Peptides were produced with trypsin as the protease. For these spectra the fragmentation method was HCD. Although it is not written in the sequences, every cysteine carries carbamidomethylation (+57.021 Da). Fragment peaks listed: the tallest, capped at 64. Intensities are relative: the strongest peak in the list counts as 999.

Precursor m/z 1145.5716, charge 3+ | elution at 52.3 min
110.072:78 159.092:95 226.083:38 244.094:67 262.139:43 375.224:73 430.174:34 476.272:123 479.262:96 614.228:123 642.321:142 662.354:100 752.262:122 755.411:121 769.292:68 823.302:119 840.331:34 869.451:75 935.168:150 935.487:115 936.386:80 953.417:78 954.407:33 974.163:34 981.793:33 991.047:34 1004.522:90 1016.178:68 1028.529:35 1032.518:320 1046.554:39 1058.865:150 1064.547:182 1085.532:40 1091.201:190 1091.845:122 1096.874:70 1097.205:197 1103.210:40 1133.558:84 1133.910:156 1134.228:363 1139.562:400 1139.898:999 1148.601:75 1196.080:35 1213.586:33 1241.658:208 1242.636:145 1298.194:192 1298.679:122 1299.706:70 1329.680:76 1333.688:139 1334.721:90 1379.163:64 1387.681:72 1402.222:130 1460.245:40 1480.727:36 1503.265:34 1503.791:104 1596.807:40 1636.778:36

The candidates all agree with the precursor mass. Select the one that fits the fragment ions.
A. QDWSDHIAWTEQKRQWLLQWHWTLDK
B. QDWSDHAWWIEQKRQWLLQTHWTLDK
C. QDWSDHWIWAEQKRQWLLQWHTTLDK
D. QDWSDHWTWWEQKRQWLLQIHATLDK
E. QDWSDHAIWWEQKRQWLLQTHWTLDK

E.

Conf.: 99%
Fragment annotation:
Imm-H 110.072
Imm-W 159.092
b2-H2O 226.083
b2 244.094
y2 262.139
y3 375.224
b3 430.174
y4 476.272
b5-H2O 614.228
y5 662.354
b6-NH3 752.262
b6 769.292
b7-NH3 823.302
b7 840.331
b8-NH3 936.386
b8 953.417
y15 2+ 991.047
y8 1028.529
y16-H2O 2+ 1046.554
y24 3+ 1064.547
precursor-H2O 3+ 1139.562
precursor-NH3 3+ 1139.898
y17 2+ 1148.601
y18 2+ 1241.658
y19 2+ 1298.194
y20 2+ 1333.688
y21 2+ 1402.222
y23 2+ 1503.265